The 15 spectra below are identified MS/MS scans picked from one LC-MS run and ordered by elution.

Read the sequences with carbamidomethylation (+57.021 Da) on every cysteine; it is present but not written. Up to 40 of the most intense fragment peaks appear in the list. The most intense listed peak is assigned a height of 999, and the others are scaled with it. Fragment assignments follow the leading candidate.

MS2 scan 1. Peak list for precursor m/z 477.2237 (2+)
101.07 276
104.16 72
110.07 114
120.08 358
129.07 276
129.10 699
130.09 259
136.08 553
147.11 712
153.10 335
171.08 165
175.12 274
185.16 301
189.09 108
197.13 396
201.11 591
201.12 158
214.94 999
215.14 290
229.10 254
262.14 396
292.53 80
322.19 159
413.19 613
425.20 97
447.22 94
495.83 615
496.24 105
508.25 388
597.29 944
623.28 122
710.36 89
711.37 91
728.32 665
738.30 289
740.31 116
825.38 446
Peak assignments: 147.11 = y1 +K | 262.14 = y2 +D | 425.20 = y3 +Y | 496.24 = y4 +A | 597.29 = y5 +T | 728.32 = y6 +M | 825.38 = y7 +P | 413.19 = y7^2 | 129.07 = b2 +GA | 129.10 = y1-H2O | 130.09 = y1-NH3 | 101.07 = a2 | 201.11 = int PM-CO | 229.10 = int PM | 136.08 = imm Y
Peptide candidates:
1) GAPMTAYDK - 99%
Bonds covered: 7 of 8

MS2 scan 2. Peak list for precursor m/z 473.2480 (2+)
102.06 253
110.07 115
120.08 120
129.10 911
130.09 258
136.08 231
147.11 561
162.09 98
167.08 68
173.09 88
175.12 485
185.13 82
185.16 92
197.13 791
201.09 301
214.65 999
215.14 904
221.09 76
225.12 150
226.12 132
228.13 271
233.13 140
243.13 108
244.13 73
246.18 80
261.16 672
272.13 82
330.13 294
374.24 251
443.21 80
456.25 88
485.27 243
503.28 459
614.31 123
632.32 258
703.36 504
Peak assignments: 147.11 = y1 +K | 261.16 = y2 +N | 374.24 = y3 +I | 503.28 = y4 +E | 632.32 = y5 +E | 703.36 = y6 +A | 243.13 = b2 +EL | 443.21 = b4 +AE | 129.10 = y1-H2O | 130.09 = y1-NH3 | 244.13 = y2-NH3 | 485.27 = y4-H2O | 614.31 = y5-H2O | 225.12 = b2-H2O | 102.06 = a1 | 215.14 = a2 | 173.09 = int AE-CO | 185.13 = int LA | 201.09 = int AE | 228.13 = int IN | 330.13 = int AEE
Peptide candidates:
1) ELAEEINK - 99%
Bonds covered: 6 of 7

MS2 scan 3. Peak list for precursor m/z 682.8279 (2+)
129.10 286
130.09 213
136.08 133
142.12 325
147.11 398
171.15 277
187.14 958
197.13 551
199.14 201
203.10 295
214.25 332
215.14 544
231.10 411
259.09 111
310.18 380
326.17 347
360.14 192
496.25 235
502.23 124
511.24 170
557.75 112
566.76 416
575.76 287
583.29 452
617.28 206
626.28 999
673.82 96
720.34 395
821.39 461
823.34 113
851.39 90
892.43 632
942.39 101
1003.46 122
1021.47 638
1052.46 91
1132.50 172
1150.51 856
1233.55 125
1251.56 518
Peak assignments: 147.11 = y1 +K | 310.18 = y2 +Y | 496.25 = y3 +W | 583.29 = y4 +S | 720.34 = y5 +H | 821.39 = y6 +T | 892.43 = y7 +A | 1021.47 = y8 +E | 511.24 = y8^2 | 1150.51 = y9 +E | 575.76 = y9^2 | 1251.56 = y10 +T | 626.28 = y10^2 | 215.14 = b2 +IT | 129.10 = y1-H2O | 130.09 = y1-NH3 | 1003.46 = y8-H2O | 502.23 = y8-H2O^2 | 1132.50 = y9-H2O | 566.76 = y9-H2O^2 | 1233.55 = y10-H2O | 617.28 = y10-H2O^2 | 197.13 = b2-H2O | 326.17 = b3-H2O | 851.39 = b8-H2O | 187.14 = a2 | 673.82 = prec-H2O^2 | 203.10 = int TE-CO | 231.10 = int TE | 259.09 = int EE | 360.14 = int TEE | 136.08 = imm Y
Peptide candidates:
1) ITEEATHSWYK - 99%
Bonds covered: 10 of 10

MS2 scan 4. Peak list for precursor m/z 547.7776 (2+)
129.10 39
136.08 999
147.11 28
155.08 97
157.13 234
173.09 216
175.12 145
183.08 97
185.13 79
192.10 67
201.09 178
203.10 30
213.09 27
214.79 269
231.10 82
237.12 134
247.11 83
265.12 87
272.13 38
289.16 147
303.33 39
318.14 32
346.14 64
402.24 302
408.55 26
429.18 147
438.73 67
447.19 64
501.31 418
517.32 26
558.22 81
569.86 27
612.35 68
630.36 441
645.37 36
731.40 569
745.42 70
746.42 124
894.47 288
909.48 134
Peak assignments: 175.12 = y1 +R | 289.16 = y2 +N | 402.24 = y3 +L | 501.31 = y4 +V | 630.36 = y5 +E | 731.40 = y6 +T | 894.47 = y7 +Y | 201.09 = b2 +EA | 272.13 = y2-NH3 | 612.35 = y5-H2O | 438.73 = y7-H2O^2 | 183.08 = b2-H2O | 346.14 = b3-H2O | 447.19 = b4-H2O | 173.09 = a2 | 203.10 = int TE-CO | 213.09 = int TE-H2O | 231.10 = int TE | 237.12 = int YT-CO | 247.11 = int YT-H2O | 265.12 = int YT | 136.08 = imm Y
Peptide candidates:
1) EAYTEVLNR - 99%
Bonds covered: 7 of 8

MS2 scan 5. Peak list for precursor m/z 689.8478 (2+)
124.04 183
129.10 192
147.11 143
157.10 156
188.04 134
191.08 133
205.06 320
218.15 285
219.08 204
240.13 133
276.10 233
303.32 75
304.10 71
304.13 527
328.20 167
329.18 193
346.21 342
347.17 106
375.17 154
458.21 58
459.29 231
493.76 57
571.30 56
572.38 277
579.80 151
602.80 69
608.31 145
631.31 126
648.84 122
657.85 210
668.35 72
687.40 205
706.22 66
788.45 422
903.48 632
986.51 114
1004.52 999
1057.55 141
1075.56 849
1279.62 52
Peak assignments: 147.11 = y1 +K | 218.15 = y2 +A | 346.21 = y3 +Q | 459.29 = y4 +L | 572.38 = y5 +L | 687.40 = y6 +D | 788.45 = y7 +T | 903.48 = y8 +D | 1004.52 = y9 +T | 1075.56 = y10 +A | 1279.62 = y12 +GM(ox) | 157.10 = b2 +VG | 304.13 = b3 +M(ox) | 375.17 = b4 +A | 328.20 = y3-H2O | 329.18 = y3-NH3 | 986.51 = y9-H2O | 493.76 = y9-H2O^2 | 1057.55 = y10-H2O | 602.80 = y11-H2O^2 | 631.31 = y12-H2O^2 | 240.13 = b3-CH4SO | 458.21 = b5-H2O | 129.10 = a2 | 347.17 = a4 | 657.85 = prec-CH4SO^2 | 191.08 = int M(ox)A-CO | 205.06 = int GM(ox) | 219.08 = int M(ox)A | 276.10 = int GM(ox)A
Peptide candidates:
1) VGM(ox)ATDTDLLQAK - 99%
Bonds covered: 12 of 12

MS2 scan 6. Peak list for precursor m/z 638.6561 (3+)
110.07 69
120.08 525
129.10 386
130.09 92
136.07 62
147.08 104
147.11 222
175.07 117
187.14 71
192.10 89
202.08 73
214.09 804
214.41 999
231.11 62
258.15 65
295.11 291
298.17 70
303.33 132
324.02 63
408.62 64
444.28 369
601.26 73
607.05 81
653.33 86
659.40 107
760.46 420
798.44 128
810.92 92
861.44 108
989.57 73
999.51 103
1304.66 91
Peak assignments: 147.11 = y1 +K | 444.28 = y4 +PTV | 659.40 = y6 +SK | 760.46 = y7 +T | 1304.66 = y12 | 295.11 = b2 +FM(ox) | 129.10 = y1-H2O | 130.09 = y1-NH3 | 231.11 = b2-CH4SO | 298.17 = int PTV | 120.08 = imm F
Peptide candidates:
1) FM(ox)TTLDNSDITSKPTVK - 90%
Bonds covered: 6 of 16

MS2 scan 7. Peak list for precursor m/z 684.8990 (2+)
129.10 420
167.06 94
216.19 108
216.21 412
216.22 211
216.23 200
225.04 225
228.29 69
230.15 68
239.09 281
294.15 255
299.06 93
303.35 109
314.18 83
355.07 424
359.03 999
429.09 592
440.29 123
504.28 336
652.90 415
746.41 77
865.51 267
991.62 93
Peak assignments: 294.15 = y2 +M(ox)K | 504.28 = y4 +PI | 746.41 = y6 +LE | 314.18 = b3 +KAN | 865.51 = b8 | 129.10 = y1-H2O | 230.15 = y2-CH4SO | 440.29 = y4-CH4SO | 991.62 = y9-CH4SO | 652.90 = prec-CH4SO^2
Peptide candidates:
1) KANPVILEPIM(ox)K - 90%
Bonds covered: 4 of 11

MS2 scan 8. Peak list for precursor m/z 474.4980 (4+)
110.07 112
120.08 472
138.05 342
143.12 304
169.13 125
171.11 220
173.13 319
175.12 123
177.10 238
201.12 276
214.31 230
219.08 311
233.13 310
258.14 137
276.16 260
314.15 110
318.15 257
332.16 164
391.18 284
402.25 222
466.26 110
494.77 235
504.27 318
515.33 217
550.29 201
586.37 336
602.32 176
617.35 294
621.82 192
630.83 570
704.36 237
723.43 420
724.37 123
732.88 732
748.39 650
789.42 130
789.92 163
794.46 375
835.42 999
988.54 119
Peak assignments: 175.12 = y1 +R | 402.25 = y3 +NL | 515.33 = y4 +L | 586.37 = y5 +A | 723.43 = y6 +H | 794.46 = y7 +A | 466.26 = y8^2 +H | 988.54 = y9 +G | 494.77 = y9^2 | 602.32 = y11^2 +SQ | 630.83 = y12^2 +G | 704.36 = y13^2 +F | 732.88 = y14^2 +G | 789.42 = y15^2 +I | 171.11 = b2 +VA | 318.15 = b3 +M(ox) | 550.29 = y10-NH3^2 | 621.82 = y12-H2O^2 | 143.12 = a2 | 219.08 = int AM(ox) | 332.16 = int AM(ox)I | 110.07 = imm H | 120.08 = imm F | 789.92 = y15^2 isotope
Peptide candidates:
1) VAM(ox)IGFGSQGHAHALNLR - 99%
Bonds covered: 14 of 17

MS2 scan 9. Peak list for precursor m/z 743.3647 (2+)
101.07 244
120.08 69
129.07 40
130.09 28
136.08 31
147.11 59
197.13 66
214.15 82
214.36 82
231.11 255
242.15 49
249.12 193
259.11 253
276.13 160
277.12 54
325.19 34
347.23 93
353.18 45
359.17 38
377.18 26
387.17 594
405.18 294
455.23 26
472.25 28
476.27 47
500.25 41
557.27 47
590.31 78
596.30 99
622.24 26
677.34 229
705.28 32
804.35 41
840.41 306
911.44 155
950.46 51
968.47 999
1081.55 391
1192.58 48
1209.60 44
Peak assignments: 147.11 = y1 +K | 347.23 = y3 +TV | 476.27 = y4 +E | 590.31 = y5 +N | 677.34 = y6 +S | 840.41 = y7 +Y | 911.44 = y8 +A | 968.47 = y9 +G | 1081.55 = y10 +I | 1209.60 = y11 +Q | 277.12 = b2 +EF | 405.18 = b3 +Q | 130.09 = y1-NH3 | 950.46 = y9-H2O | 1192.58 = y11-NH3 | 596.30 = y11-H2O^2 | 259.11 = b2-H2O | 387.17 = b3-H2O | 500.25 = b4-H2O | 557.27 = b5-H2O | 249.12 = a2 | 377.18 = a3 | 129.07 = int GA | 214.15 = int QI-CO | 242.15 = int QI | 276.13 = int FQ | 101.07 = imm Q | 120.08 = imm F | 136.08 = imm Y
Peptide candidates:
1) EFQIGAYSNETVK - 99%
Bonds covered: 10 of 12

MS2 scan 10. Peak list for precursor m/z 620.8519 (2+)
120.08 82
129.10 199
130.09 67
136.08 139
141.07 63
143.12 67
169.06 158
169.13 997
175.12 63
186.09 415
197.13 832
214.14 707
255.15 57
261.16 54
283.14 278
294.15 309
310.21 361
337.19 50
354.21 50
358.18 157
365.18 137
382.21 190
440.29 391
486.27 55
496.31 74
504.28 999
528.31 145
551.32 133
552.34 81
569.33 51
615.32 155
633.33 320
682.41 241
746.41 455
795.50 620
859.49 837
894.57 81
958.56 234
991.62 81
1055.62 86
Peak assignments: 294.15 = y2 +M(ox)K | 504.28 = y4 +PI | 633.33 = y5 +E | 746.41 = y6 +L | 859.49 = y7 +I | 958.56 = y8 +V | 1055.62 = y9 +P | 528.31 = y9^2 | 186.09 = b2 +AN | 283.14 = b3 +P | 382.21 = b4 +V | 129.10 = y1-H2O | 130.09 = y1-NH3 | 440.29 = y4-CH4SO | 486.27 = y4-H2O | 569.33 = y5-CH4SO | 615.32 = y5-H2O | 682.41 = y6-CH4SO | 795.50 = y7-CH4SO | 894.57 = y8-CH4SO | 991.62 = y9-CH4SO | 496.31 = y9-CH4SO^2 | 169.06 = b2-NH3 | 365.18 = b4-NH3 | 255.15 = a3 | 354.21 = a4 | 169.13 = int PV-CO | 197.13 = int PV | 310.21 = int PVI | 358.18 = int PIM(ox) | 552.34 = int PVILE
Peptide candidates:
1) ANPVILEPIM(ox)K - 99%
Bonds covered: 7 of 10

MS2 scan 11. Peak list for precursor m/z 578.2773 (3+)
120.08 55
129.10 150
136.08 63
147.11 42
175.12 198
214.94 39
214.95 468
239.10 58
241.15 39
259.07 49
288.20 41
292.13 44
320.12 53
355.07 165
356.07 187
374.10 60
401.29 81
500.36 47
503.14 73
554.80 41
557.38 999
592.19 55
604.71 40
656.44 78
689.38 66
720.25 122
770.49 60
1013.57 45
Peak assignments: 175.12 = y1 +R | 288.20 = y2 +L | 401.29 = y3 +L | 500.36 = y4 +V | 557.38 = y5 +G | 656.44 = y6 +V | 770.49 = y7 +N | 1013.57 = y10 +AGD | 592.19 = b5 | 720.25 = b6 +Q | 259.07 = b2-H2O | 374.10 = b3-H2O | 503.14 = b4-H2O
Peptide candidates:
1) EM(ox)DEAQAGDNVGVLLR - 99%
Bonds covered: 9 of 15

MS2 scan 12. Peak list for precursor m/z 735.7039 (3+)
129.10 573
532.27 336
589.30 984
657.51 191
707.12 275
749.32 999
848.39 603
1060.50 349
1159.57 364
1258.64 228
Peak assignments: 532.27 = y6 | 589.30 = y7 +G | 749.32 = y8 +C | 848.39 = y9 +V | 1060.50 = b10 | 1159.57 = b11 +V | 1258.64 = b12 +V | 129.10 = a2
Peptide candidates:
1) GVNFNVDKGEVVVVCGPSGSGK - 90%
Bonds covered: 7 of 21

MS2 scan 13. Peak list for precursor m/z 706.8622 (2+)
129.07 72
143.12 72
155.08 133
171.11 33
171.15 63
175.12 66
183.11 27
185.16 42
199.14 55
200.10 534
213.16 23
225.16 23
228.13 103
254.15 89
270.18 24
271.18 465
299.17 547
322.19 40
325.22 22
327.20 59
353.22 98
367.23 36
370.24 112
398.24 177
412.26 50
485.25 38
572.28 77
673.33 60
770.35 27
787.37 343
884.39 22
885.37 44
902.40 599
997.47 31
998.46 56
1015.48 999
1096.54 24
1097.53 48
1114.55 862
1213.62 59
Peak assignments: 175.12 = y1 +R | 322.19 = y2 +F | 485.25 = y3 +Y | 572.28 = y4 +S | 673.33 = y5 +T | 787.37 = y6 +N | 902.40 = y7 +D | 1015.48 = y8 +I | 1114.55 = y9 +V | 1213.62 = y10 +V | 129.07 = b2 +AG | 200.10 = b3 +A | 299.17 = b4 +V | 398.24 = b5 +V | 770.35 = y6-NH3 | 884.39 = y7-H2O | 885.37 = y7-NH3 | 997.47 = y8-H2O | 998.46 = y8-NH3 | 1096.54 = y9-H2O | 1097.53 = y9-NH3 | 271.18 = a4 | 370.24 = a5 | 143.12 = int AV-CO | 171.11 = int AV | 171.15 = int VV-CO | 185.16 = int VI-CO | 199.14 = int VV | 213.16 = int VI | 228.13 = int GAV | 270.18 = int AVV | 327.20 = int GAVV
Peptide candidates:
1) AGAVVIDNTSYFR - 99%
Bonds covered: 11 of 12

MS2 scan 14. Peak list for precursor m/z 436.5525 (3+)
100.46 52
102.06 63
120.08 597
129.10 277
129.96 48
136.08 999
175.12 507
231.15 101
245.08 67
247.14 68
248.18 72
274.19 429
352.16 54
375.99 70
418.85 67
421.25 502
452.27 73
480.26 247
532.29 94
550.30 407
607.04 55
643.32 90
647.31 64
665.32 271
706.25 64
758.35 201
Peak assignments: 175.12 = y1 +R | 274.19 = y2 +V | 421.25 = y3 +F | 550.30 = y4 +E | 665.32 = y5 +D | 480.26 = b4 | 643.32 = b5 +Y | 758.35 = b6 +D | 532.29 = y4-H2O | 647.31 = y5-H2O | 248.18 = a2 | 452.27 = a4 | 245.08 = int DE | 247.14 = int FV | 352.16 = int FGF | 102.06 = imm E | 120.08 = imm F | 136.08 = imm Y
Peptide candidates:
1) KFGFYDEFVR - 99%
Bonds covered: 6 of 9

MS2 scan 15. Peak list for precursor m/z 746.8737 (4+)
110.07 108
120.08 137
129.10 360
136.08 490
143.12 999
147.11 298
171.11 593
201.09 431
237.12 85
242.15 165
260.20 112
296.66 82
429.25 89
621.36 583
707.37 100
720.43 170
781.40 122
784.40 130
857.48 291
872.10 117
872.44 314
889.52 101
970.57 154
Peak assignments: 147.11 = y1 +K | 260.20 = y2 +L | 621.36 = y5 +PYT | 720.43 = y6 +V | 857.48 = y7 +H | 429.25 = y7^2 | 970.57 = y8 +L | 781.40 = y14^2 | 872.10 = y23^3 | 171.11 = b2 +GI | 242.15 = b3 +A | 129.10 = y1-H2O | 143.12 = a2 | 201.09 = int AE | 110.07 = imm H | 136.08 = imm Y | 872.44 = y23^3 isotope
Peptide candidates:
1) GIAETYDADKIM(ox)VGSSCSLLHVPYTLK - 90%
Bonds covered: 10 of 26

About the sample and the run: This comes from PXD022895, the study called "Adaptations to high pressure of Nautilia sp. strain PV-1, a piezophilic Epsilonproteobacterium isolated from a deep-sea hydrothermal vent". The specimen is from Nautilia sp. PV-1. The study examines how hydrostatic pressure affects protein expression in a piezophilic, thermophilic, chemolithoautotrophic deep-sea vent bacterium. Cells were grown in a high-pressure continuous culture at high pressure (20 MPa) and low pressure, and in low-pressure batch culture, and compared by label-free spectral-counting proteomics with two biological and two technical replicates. Sample details: strain: PV-1; material: cells; genome: NZ_CP026530. Enzyme: trypsin. Instrument of acquisition: Q Exactive HF.